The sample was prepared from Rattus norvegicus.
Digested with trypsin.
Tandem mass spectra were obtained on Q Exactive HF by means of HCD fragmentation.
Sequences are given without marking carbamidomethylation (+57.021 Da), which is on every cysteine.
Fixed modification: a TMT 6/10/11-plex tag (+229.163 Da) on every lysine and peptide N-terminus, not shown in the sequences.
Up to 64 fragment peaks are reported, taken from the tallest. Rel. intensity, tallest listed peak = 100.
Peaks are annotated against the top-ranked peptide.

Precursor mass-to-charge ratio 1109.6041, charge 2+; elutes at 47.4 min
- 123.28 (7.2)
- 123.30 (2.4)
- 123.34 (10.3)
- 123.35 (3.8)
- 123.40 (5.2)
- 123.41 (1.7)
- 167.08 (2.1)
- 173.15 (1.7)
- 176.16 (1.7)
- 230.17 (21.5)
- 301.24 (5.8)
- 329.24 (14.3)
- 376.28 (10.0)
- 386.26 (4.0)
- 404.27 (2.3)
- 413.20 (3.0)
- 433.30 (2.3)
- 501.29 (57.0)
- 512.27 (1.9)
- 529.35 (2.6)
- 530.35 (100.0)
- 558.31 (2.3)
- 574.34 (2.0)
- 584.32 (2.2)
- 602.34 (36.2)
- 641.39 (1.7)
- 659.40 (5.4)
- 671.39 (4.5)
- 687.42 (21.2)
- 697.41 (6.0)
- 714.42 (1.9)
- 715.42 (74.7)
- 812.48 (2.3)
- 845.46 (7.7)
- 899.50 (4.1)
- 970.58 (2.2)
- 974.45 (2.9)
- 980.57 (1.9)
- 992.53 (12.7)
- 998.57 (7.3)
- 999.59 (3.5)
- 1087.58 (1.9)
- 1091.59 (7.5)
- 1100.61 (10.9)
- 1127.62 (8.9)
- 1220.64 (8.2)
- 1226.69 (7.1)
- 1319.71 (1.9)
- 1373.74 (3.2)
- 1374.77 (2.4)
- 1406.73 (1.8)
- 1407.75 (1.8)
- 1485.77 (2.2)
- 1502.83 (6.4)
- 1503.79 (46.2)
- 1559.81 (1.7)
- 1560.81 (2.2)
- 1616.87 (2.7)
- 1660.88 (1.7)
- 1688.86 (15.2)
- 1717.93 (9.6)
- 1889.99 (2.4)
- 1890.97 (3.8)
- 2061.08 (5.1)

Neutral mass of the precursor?
2217.194 Da, obtained as 2 × (m/z − 1.00728).

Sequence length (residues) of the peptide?
Residues: 17.

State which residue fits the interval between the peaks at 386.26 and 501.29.
Peak-to-peak difference 115.03; matches aspartate (D), residue mass 115.03.

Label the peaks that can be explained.
230.17 intact tag
301.24 a1
329.24 b1
376.28 y1
386.26 b2
413.20 int(PSVE)
433.30 y2
501.29 b3
512.27 int(PSVEV)
530.35 y3
574.34 a4
584.32 b4-H2O
602.34 b4
641.39 y4-H2O
659.40 y4
687.42 a5
697.41 b5-H2O
715.42 b5
812.48 b6
845.46 y6
899.50 b7
970.58 a8
980.57 b8-H2O
992.53 y7
998.57 b8
1091.59 y8
1100.61 precursor-H2O²⁺
1127.62 b9
1220.64 y9
1226.69 b10
1319.71 y10
1373.74 b11
1406.73 y11
1485.77 y12-H2O
1503.79 y12
1559.81 b13
1560.81 b13 isotope
1616.87 y13
1688.86 b14
1717.93 y14

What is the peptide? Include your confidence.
{"VGDTIPSVEVFEGEPGK": "99%"}

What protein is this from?
Peroxiredoxin-5, mitochondrial (Prdx5, Q9R063), residues 57 to 73.

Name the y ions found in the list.
y1, y2, y3, y4, y6, y7, y8, y9, y10, y11, y12, y13 and y14.

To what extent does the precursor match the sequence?
We calculate m/z 1109.6040, so the error is +0.1 ppm.

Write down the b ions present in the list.
b1, b2, b3, b4, b5, b6, b7, b8, b9, b10, b11, b13 and b14.